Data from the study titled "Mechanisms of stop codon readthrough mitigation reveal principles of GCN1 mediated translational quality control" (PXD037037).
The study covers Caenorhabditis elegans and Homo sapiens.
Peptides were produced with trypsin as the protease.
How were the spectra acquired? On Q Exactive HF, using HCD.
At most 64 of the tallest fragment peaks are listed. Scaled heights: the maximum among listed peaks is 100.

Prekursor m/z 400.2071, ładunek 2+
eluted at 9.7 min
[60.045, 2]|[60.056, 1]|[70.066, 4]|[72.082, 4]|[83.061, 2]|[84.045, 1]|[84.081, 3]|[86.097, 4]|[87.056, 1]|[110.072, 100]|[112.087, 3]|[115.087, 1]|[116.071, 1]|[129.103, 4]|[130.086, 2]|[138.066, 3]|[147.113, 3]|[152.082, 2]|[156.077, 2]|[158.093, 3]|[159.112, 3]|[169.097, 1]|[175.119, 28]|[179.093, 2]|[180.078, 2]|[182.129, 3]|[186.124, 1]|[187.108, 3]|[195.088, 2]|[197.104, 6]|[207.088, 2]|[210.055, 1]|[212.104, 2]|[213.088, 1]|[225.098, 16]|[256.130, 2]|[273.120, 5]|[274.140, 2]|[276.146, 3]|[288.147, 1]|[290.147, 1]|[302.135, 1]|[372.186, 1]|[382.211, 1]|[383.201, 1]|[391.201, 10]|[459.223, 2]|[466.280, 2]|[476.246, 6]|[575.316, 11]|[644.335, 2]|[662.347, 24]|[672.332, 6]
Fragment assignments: 175.119 is y1 +R, 290.147 is y2 +D, 476.246 is y4 +SV, 575.316 is y5 +V, 662.347 is y6 +S, 225.098 is b2 +HS, 158.093 is y1-NH3, 273.120 is y2-NH3, 372.186 is y3-NH3, 459.223 is y4-NH3, 644.335 is y6-H2O, 207.088 is b2-H2O, 197.104 is a2, 391.201 is precursor-H2O 2+, 159.112 is internal-SV-CO, 169.097 is internal-SV-H2O, 187.108 is internal-SV, 256.130 is internal-SVS-H2O, 274.140 is internal-SVS, 302.135 is internal-SVD, 60.045 is immonium S, 72.082 is immonium V, 110.072 is immonium H, 112.087 is immonium R-NH3
First choice: HSVSVDR
Confidence: 0.99
Calculated mass: 798.3984 Da | Error: +1.5 ppm | Intensity explained: 78% | Bonds covered: 5 of 6 | Source protein: Probable glutamine--tRNA ligase (qars-1, O62431) | Location: 612-618 | Protein's organism: Caenorhabditis elegans | Residues whose order the peaks leave open: S4-V5